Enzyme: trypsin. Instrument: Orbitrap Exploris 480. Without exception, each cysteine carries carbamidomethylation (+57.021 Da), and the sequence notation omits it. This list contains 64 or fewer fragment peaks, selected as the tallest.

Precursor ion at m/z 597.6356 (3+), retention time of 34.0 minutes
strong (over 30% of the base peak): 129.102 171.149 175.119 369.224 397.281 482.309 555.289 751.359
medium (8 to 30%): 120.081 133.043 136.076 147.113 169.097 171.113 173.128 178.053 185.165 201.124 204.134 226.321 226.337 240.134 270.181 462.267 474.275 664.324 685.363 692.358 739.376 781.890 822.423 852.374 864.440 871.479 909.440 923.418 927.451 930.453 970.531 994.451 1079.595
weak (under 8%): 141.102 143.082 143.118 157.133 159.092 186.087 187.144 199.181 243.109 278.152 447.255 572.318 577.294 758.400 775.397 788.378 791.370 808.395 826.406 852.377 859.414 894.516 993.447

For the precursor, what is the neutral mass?
1789.885 Da; that is (m/z − 1.00728) times 3.

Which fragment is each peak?
175.119 = y1; 462.267 = y4; 577.294 = y5; 664.324 = y6; 751.359 = y7; 864.440 = y8; 555.289 = b5; 739.376 = b7; 826.406 = b8; 927.451 = b9; 808.395 = b8-H2O; 909.440 = b9-H2O

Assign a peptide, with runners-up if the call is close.
RATPEPSSTLSSDTVSR, 99%
Probably mixed in: VVAACAM[Oxidation]PVMK (2+, m/z 596.80): 147.113 = y1; 270.181 = b3; 278.152 = y2; 474.275 = y4; 852.377 = y7; 923.418 = y8; 994.451 = y9